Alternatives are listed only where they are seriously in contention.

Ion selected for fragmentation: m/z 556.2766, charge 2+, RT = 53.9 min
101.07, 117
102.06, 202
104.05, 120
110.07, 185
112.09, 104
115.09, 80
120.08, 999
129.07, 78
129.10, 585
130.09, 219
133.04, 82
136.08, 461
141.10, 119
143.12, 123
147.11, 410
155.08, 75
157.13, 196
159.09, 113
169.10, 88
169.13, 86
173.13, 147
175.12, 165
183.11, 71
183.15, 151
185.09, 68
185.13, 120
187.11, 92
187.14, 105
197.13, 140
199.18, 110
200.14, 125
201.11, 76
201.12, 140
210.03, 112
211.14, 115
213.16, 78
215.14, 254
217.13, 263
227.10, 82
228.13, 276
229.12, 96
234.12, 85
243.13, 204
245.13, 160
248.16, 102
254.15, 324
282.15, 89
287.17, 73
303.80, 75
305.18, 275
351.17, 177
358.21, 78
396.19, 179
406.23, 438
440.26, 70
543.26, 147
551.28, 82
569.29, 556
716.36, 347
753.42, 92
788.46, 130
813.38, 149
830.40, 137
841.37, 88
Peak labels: 120.08: Imm-F | 129.10: y1-18 | 569.29: y5 | 136.08: Imm-Y | 406.23: y4 | 147.11: y1 | 716.36: y6 | 254.15: a3 | 228.13: internal-IN | 305.18: y3 | 130.09: y1-17 | 396.19: b4 | 813.38: y7-17 | 543.26: b5 | 830.40: y7 | 200.14: internal-IN-28 | 101.07: Imm-Q | 248.16: y2 | 282.15: b3 | 551.28: y5-18 | 287.17: y3-18
Best match: [Gln->pyro-Glu]-QGINFYTGTK (near certain)
Modified residues: cyclisation to pyroglutamate on the N-terminus
Monoisotopic mass: 1110.5346 Da
Matched intensity: 54%
Backbone bonds with an ion: 7 of 9
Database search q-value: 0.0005
Source protein: methylmalonate-semialdehyde dehydrogenase (CoA acylating) (LOC116297478, A0A6P8IA40)
Neutral mass: 1110.539 Da
Residues whose order the peaks leave open: Q1-I3

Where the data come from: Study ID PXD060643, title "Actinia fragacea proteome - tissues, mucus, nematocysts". Material from Actinia fragacea was analysed. Recorded for this sample: extract: SDT buffer protein extract, trypsin digest. Peptides were generated by digestion with trypsin. Instrument: Q Exactive HF, HCD.